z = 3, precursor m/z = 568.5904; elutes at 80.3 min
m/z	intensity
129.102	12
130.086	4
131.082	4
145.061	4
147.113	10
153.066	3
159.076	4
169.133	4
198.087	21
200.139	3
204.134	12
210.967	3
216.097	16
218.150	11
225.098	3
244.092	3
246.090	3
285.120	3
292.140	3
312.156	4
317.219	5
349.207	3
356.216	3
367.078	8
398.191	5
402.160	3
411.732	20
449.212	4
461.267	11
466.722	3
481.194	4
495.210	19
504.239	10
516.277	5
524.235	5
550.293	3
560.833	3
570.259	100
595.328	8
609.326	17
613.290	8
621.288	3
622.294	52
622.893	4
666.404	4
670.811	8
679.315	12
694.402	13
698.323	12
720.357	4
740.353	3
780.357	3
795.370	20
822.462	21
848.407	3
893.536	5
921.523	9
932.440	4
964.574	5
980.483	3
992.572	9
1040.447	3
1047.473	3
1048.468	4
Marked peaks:
* 147.113 = y(1) +K
* 204.134 = y(2) +G
* 504.239 = y(6)
* 698.323 = y(7) +H(+57.02)
* 795.370 = y(8) +P
* 398.191 = y(8)(2+)
* 932.440 = y(9) +H
* 466.722 = y(9)(2+)
* 1047.473 = y(10) +D
* 524.235 = y(10)(2+)
* 622.294 = y(12)(2+) +PV
* 679.315 = y(13)(2+) +N
* 780.357 = y(15)(2+) +AM
* 145.061 = b(2) +GS
* 216.097 = b(3) +A
* 129.102 = y(1)-18
* 130.086 = y(1)-17
* 613.290 = y(12)-18(2+)
* 670.811 = y(13)-17(2+)
* 198.087 = b(3)-18
* 495.210 = b(10)-17(2+)
* 244.092 = internal-GGE
* 312.156 = internal-PVD
* 449.212 = internal-PVDH
* 1048.468 = y(10) M+1
Proposed peptide: GSAMNPVDHPH(+57.02)GGGEGK
Reliability: medium
Not ruled out: GSAMNPVDHPHGGGE(+57.02)GK - very low
Measured neutral mass: 1702.749 Da

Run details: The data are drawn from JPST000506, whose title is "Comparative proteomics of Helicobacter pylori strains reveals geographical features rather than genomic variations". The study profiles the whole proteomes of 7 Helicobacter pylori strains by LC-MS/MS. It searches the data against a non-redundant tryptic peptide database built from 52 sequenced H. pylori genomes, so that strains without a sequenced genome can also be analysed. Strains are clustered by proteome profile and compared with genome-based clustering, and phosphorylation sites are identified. Conditions of this sample: organism: Helicobacter pylori. The peptides come from proteins digested with trypsin.